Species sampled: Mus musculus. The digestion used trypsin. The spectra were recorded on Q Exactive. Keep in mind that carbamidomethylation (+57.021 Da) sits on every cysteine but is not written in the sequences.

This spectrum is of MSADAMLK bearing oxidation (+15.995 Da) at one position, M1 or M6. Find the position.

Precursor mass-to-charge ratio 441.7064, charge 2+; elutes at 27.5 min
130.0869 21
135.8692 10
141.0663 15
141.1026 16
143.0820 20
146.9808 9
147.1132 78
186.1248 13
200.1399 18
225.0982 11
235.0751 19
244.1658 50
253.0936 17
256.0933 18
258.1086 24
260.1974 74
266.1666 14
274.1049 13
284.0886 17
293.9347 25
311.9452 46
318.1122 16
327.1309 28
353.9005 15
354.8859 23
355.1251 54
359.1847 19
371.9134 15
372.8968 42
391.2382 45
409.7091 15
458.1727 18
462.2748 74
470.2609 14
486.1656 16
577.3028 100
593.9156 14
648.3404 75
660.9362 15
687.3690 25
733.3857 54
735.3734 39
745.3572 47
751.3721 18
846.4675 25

With the modification on M1 there is a fit to y4+ at 462.2748, y5+ at 577.3028 and y6+ at 648.3404; with it on M6 there is not. Result: site M1, M(+15.99)SADAMLK.

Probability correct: 99%
Peaks accounted for: 130.0869 y1-NH3+, 147.1132 y1+, 235.0751 b2+, 256.0933 internal-SAD-H2O, 258.1086 internal-ADA, 260.1974 y2+, 274.1049 internal-SAD, 318.1122 internal-DAM, 359.1847 y7-H2O++, 391.2382 y3+, 409.7091 prec-CH4SO++, 462.2748 y4+, 577.3028 y5+, 648.3404 y6+, 735.3734 y7+